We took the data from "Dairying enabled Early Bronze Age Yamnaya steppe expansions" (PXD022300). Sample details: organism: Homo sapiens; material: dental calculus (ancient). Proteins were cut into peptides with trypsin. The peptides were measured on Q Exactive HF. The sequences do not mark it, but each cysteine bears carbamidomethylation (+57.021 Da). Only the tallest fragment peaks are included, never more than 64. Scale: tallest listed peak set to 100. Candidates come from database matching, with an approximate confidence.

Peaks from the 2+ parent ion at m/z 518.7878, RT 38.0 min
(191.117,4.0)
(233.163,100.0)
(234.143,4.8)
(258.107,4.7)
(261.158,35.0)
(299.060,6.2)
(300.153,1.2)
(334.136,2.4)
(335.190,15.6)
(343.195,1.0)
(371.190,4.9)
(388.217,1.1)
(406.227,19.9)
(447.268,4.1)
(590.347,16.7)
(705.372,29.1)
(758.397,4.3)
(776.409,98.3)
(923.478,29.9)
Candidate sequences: {"LFADAIATSK": "50%", "IFADAIATSK": "50%"}
Fragment matches (first sequence): 234.143: y2+, 335.190: y3+, 406.227: y4+, 590.347: y6+, 705.372: y7+, 776.409: y8+, 923.478: y9+, 261.158: b2+, 388.217: y4-H2O+, 758.397: y8-H2O+, 233.163: a2+, 258.107: int ADA, 300.153: int DAI, 334.136: int FAD, 371.190: int ADAI